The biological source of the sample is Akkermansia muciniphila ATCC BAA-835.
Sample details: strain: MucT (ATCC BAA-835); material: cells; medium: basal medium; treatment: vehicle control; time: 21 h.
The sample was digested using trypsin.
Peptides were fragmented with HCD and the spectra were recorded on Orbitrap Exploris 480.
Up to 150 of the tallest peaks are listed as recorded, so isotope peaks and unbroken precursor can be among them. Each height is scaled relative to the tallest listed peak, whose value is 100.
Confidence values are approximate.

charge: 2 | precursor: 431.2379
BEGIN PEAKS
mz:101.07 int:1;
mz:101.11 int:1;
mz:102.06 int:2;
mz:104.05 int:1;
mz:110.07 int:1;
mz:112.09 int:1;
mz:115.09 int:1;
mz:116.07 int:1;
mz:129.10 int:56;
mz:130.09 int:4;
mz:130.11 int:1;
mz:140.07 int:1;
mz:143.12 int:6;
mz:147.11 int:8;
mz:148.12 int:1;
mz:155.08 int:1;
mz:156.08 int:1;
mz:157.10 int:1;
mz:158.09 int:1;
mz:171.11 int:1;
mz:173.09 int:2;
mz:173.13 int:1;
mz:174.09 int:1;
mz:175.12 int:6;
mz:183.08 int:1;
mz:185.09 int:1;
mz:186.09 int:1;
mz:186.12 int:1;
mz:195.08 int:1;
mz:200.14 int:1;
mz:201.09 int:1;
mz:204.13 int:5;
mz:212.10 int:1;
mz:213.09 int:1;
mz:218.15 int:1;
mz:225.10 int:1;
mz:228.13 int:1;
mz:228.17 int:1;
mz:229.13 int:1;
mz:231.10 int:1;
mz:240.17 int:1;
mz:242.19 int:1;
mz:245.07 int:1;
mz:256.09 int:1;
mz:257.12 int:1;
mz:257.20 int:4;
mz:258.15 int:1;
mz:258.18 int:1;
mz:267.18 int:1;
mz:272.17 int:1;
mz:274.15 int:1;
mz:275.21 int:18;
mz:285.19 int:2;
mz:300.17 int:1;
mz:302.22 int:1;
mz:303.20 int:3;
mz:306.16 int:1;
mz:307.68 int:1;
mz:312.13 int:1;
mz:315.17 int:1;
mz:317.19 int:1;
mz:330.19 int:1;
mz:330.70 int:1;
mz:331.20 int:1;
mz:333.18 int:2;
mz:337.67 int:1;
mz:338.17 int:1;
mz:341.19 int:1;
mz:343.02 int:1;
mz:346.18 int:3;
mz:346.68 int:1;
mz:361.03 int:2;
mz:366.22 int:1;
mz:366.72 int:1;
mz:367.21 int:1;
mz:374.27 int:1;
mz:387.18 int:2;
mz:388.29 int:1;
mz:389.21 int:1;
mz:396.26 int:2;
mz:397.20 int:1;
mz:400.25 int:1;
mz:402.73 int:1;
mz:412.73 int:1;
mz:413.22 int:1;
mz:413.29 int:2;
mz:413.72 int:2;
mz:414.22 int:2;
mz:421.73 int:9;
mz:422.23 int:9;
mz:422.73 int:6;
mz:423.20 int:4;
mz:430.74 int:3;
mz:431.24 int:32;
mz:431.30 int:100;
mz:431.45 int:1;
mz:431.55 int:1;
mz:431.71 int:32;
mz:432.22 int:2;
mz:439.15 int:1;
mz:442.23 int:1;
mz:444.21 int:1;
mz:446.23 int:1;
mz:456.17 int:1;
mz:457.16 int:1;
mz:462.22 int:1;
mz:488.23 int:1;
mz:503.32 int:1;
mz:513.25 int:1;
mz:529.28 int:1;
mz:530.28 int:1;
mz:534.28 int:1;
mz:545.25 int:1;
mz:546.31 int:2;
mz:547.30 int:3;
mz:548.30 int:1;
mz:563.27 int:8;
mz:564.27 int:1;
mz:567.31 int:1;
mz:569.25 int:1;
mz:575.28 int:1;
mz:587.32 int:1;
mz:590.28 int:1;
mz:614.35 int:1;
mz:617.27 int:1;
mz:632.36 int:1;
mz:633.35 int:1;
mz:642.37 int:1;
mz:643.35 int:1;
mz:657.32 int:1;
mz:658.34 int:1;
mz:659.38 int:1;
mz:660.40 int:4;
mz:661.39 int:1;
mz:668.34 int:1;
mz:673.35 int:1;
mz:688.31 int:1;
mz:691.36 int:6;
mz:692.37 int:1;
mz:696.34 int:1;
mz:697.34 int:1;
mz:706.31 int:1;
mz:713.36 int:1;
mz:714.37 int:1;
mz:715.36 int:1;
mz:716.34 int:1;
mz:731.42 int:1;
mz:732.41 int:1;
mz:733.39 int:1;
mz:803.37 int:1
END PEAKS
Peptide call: GLKTEEGK
How sure: 0.99
Mods: none
Share of listed intensity explained: 35%
Backbone bonds with an ion: 7 of 7
From protein: dTDP-4-dehydrorhamnose reductase (Amuc_1817, B2UN24)
Residues: 112-119
Taxon: Akkermansia muciniphila
Assignments: y1 at 147.11; y2 at 204.13; y3 at 333.18; y4 at 462.22; y5 at 563.27; y6 at 691.36; y6^2+ at 346.18; y7^2+ at 402.73; b2 at 171.11; b4 at 400.25; b6 at 658.34; b7 at 715.36; y1-H2O at 129.10; y1-NH3 at 130.09; y2-H2O at 186.12; y3-H2O at 315.17; y4-H2O at 444.21; y5-H2O at 545.25; y6-H2O at 673.35; y6-NH3^2+ at 337.67; b7-H2O at 697.34; a2 at 143.12; parent-NH3^2+ at 422.73; parent^2+ at 431.24; Imm-K at 101.11; Imm-E at 102.06; y1-H2O 13C at 130.11; y1 13C at 148.12; y6-NH3^2+ 13C at 338.17; y6^2+ 13C at 346.68; y5 13C at 564.27; y6 13C at 692.37